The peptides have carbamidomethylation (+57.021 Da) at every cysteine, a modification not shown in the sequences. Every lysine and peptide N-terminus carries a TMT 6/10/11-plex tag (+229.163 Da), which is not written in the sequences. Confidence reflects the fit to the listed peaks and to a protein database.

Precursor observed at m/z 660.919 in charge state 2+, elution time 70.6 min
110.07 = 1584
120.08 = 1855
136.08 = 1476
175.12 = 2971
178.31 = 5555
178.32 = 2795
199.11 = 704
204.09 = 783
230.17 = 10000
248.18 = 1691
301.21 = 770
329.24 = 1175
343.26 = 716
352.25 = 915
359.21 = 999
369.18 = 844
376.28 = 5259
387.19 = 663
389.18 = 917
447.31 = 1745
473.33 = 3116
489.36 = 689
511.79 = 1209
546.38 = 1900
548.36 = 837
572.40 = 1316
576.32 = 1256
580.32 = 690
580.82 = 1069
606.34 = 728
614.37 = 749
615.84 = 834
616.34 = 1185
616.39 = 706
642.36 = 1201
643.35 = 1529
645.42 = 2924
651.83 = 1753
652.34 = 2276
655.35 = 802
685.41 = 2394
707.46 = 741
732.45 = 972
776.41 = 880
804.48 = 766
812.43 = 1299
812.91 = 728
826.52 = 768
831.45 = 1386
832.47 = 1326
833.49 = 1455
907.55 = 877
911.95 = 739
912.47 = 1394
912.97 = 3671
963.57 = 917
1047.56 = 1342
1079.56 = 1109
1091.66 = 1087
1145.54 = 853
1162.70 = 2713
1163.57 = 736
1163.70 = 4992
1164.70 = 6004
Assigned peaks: 376.28 y1 +K | 489.36 y2 +I | 707.46 y4 +AF | 329.24 b1 +V | 614.37 b4 +VGE | 685.41 b5 +A | 832.47 b6 +F | 804.48 a6 | 120.08 immonium F | 230.17 cleaved tag
Leading candidate: VVGEAFIK
ID confidence: 0.90
Runners-up: nothing close
PTMs: only the fixed ones | Chemical formula: C57[13C]8H107N11[15N]2O15 | Calculated monoisotopic mass: 1319.8219 Da | Matched intensity: 23% | Bonds covered: 5 of 7 | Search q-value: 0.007 | Precursor neutral mass: 1319.823 Da | Order not fixed by the main ion series: V2-E4

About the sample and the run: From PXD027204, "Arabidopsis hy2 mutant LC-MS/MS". Organism(s): Arabidopsis thaliana. The sample: strain: Col-4; material: seedlings; genotype: wild type; medium: half-strength Murashige and Skoog, 1% sucrose, agar; fraction: 5. The sample was digested using trypsin. Instrument = Orbitrap Fusion Lumos; fragmentation = HCD.